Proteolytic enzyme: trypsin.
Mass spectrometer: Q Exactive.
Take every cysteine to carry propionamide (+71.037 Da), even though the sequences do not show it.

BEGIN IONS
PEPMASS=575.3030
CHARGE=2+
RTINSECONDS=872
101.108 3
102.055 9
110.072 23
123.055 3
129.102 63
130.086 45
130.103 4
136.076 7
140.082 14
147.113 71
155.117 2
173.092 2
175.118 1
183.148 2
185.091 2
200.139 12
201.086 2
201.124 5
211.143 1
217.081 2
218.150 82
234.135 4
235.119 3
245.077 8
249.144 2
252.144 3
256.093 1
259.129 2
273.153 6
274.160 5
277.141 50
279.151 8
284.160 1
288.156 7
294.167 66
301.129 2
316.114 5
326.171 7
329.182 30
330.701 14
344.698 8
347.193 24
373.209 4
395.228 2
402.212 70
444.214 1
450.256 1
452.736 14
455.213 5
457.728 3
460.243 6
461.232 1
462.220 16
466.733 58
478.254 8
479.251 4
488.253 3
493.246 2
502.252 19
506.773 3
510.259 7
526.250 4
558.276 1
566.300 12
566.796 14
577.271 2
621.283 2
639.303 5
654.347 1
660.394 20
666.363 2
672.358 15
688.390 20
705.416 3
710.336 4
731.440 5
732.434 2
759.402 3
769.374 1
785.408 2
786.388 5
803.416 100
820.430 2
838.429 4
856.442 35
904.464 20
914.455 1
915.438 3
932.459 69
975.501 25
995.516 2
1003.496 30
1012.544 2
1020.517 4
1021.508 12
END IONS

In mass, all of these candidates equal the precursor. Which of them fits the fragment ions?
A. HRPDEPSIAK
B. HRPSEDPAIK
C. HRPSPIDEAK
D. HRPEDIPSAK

Answer: C

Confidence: 99%
Ion assignments: 803.416 (b7), 218.150 (y2), 147.113 (y1), 402.212 (b7²⁺), 932.459 (b8), 294.167 (b2), 129.102 (y1-H2O), 466.733 (b8²⁺), 277.141 (b2-NH3), 130.086 (y1-NH3), 856.442 (y8), 329.182 (y3-H2O), 1003.496 (b9), 975.501 (a9), 347.193 (y3), 110.072 (imm(H)), 688.390 (b6), 660.394 (a6), 904.464 (a8), 502.252 (b9²⁺), 462.220 (y4), 672.358 (y6), 566.796 (precursor-NH3²⁺), 566.300 (precursor-H2O²⁺), 200.139 (y2-H2O), 102.055 (imm(E)), 478.254 (b4), 279.151 (b5-H2O²⁺), 344.698 (b6²⁺), 245.077 (int DE), 288.156 (b5²⁺), 510.259 (int PSPID), 326.171 (int PID), 460.243 (b4-H2O), 786.388 (b7-NH3), 201.124 (y2-NH3), 316.114 (int DEA), 639.303 (int PSPIDE), 455.213 (int PIDE), 526.250 (int PIDEA), 838.429 (y8-H2O), 373.209 (b3-H2O), 101.108 (imm(K)), 915.438 (b8-NH3), 457.728 (b8-H2O²⁺), 506.773 (y9²⁺), 395.228 (int PSPI), 493.246 (b9-H2O²⁺), 995.516 (y9-NH3), 217.081 (int DE-CO), 201.086 (int EA), 183.148 (int PI-CO), 785.408 (b7-H2O), 1012.544 (y9), 173.092 (int EA-CO), 185.091 (int PS), 450.256 (a4), 211.143 (int PI), 654.347 (y6-H2O), 914.455 (b8-H2O), 444.214 (y4-H2O), 558.276 (b5-NH3)